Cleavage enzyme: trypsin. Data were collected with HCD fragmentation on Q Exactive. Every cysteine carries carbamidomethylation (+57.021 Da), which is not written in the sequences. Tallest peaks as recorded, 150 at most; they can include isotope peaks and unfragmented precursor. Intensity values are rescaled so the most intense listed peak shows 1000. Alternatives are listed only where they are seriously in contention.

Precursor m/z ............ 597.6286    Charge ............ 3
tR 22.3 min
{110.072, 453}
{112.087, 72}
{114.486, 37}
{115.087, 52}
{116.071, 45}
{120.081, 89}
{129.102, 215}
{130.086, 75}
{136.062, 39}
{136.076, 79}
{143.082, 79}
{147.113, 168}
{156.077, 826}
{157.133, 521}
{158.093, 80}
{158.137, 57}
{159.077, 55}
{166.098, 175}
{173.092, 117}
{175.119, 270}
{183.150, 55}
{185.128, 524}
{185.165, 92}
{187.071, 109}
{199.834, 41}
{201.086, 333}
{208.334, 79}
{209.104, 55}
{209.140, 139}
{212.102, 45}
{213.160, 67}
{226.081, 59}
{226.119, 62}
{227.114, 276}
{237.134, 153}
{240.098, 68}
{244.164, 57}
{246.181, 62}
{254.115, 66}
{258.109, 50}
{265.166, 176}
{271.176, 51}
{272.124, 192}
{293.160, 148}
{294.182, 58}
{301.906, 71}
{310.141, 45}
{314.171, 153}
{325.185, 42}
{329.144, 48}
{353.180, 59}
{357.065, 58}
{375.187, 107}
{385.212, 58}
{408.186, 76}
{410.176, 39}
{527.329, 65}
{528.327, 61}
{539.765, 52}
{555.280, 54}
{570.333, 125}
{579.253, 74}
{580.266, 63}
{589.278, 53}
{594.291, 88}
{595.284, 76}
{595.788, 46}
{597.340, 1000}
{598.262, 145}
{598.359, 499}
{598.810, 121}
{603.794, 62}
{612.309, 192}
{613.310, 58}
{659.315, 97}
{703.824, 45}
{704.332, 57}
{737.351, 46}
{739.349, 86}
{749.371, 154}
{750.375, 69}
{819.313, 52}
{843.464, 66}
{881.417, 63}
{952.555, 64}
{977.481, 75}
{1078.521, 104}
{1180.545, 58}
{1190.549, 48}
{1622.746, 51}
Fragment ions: 110.07 imm. H, 115.09 int(AA-CO), 143.08 int(AA), 156.08 y1, 157.13 a2, 158.14 a2 isotope, 159.08 int(GT), 173.09 int(AE-CO), 185.13 b2, 201.09 int(AE), 209.10 y2-H2O, 227.11 y2, 240.10 int(EQ-H2O), 254.12 int(AEA-H2O), 258.11 int(EQ), 272.12 int(AEA), 314.17 b3, 329.14 int(AEQ), 375.19 y8++, 385.21 b4, 539.77 y11++, 555.28 y6, 594.29 y7-H2O, 595.28 y12-NH3++, 595.79 y12-NH3++ isotope, 603.79 y12++, 612.31 y7, 613.31 y7 isotope, 659.32 y13-H2O++, 703.82 y14++, 739.35 y15++, 749.37 y8, 750.38 y8 isotope, 977.48 y10, 1078.52 y11
Possible identities: {"LAEAAEQTDLHGGTGIAH": "very high, 99%"}
Monoisotopic mass: 1789.8595 Da | Mass error: +2.5 ppm | Explained intensity: 48% | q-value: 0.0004